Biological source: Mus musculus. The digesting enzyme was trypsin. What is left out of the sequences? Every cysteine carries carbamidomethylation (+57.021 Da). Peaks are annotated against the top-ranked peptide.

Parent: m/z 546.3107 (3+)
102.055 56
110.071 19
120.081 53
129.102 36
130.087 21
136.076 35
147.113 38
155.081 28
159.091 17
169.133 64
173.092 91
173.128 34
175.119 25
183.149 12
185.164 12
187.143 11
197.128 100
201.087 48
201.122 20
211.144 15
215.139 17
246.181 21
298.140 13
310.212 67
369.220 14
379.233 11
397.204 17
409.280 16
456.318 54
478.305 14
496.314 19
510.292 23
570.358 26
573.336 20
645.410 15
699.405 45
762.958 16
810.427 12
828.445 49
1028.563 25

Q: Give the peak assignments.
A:
| m/z | ion |
|---|---|
| 147.113 | y(1) +K |
| 246.181 | y(2) +V |
| 456.318 | y(4) +PL |
| 570.358 | y(5) +N |
| 699.405 | y(6) +E |
| 828.445 | y(7) +E |
| 1028.563 | y(9) +SL |
| 201.087 | b(2) +AE |
| 298.140 | b(3) +P |
| 397.204 | b(4) +V |
| 510.292 | b(5) +I |
| 129.102 | y(1)-H2O |
| 130.087 | y(1)-NH3 |
| 173.092 | a(2) |
| 310.212 | int. PVI |
| 409.280 | int. PVIV |
| 496.314 | int. PVIVS |
| 102.055 | E immonium |

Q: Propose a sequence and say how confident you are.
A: AEPVIVSLEENPLVK
ID confidence: 99%

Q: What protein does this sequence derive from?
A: Sodium/myo-inositol cotransporter 2 (Slc5a11, Q8K0E3), residues 637 to 651.

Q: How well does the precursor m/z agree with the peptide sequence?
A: The error is +1.2 ppm, given a calculated m/z of 546.3101.

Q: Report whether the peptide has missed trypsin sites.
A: Zero missed sites.